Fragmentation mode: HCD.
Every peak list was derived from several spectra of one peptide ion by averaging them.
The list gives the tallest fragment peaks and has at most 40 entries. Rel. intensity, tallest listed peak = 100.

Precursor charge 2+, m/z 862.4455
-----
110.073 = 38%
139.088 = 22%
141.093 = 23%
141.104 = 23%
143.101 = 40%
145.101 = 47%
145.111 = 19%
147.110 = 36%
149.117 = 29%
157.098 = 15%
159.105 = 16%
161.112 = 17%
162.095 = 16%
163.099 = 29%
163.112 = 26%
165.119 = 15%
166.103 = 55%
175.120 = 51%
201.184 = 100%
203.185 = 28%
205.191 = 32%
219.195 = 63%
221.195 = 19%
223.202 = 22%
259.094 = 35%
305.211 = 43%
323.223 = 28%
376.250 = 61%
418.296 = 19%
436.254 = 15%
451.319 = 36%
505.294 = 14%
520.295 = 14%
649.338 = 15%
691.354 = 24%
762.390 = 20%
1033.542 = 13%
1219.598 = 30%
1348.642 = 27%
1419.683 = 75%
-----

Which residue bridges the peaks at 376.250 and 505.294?
Gap of 129.044 observed, consistent with residue mass 129.043 for glutamate (E).

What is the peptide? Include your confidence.
[iTRAQ8plex]-AEGEALAEEMTLR
Estimated confidence: 99%

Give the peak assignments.
175.120 = y1, 520.295 = y4, 649.338 = y5, 1033.542 = y9, 1219.598 = y11, 1348.642 = y12, 376.250 = b1, 505.294 = b2, 691.354 = b4, 762.390 = b5, 305.211 = intact tag

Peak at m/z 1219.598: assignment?
m/z 1219.598 is due to y11, that is, the last 11 residues (GEALAEEMTLR), charge 1+.